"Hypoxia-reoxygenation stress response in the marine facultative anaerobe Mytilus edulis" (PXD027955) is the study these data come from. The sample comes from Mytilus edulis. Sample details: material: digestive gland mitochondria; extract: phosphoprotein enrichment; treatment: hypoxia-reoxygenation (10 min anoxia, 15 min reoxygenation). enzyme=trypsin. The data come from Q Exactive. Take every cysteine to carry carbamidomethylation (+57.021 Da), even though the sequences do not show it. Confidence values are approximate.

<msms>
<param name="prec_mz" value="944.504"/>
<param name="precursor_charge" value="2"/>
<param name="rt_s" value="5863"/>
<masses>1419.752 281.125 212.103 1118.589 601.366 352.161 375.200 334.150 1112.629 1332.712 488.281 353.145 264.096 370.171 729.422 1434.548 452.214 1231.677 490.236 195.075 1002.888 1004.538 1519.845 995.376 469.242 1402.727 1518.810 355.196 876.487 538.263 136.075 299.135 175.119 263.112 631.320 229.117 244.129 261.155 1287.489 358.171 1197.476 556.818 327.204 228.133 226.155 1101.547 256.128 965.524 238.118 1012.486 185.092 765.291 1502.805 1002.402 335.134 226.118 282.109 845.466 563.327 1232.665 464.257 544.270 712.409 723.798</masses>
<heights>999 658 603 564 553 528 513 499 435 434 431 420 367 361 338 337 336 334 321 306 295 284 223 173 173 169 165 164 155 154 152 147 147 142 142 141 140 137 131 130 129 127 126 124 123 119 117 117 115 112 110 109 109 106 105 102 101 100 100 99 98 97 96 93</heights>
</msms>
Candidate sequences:
* NPSAVSTLNQFQLLNNK (99%)
Calculated monoisotopic mass: 1886.9850 Da; Intensity explained: 66%; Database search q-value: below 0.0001; Stretches of unproven order: N1-P2, N16-K17
Assignments: int. PS at 185.09, b2-17 at 195.08, b2 at 212.10, int. LN at 228.13, int. PSA-18 at 238.12, y2-17 at 244.13, int. PSA at 256.13, y2 at 261.16, b3-18 at 281.13, b3-17 at 282.11, b3 at 299.14, b4-18 at 352.16, b4-17 at 353.15, int. PSAV at 355.20, y3-17 at 358.17, b4 at 370.17, y3 at 375.20, b5-17 at 452.21, b5 at 469.24, y4 at 488.28, b6-18 at 538.26, y5 at 601.37, y6-17 at 712.41, y6 at 729.42, y7 at 876.49, y8 at 1004.54, b10 at 1012.49, y9-17 at 1101.55, y9 at 1118.59, y10 at 1231.68, y11 at 1332.71, y12-17 at 1402.73, y12 at 1419.75, y13 at 1518.81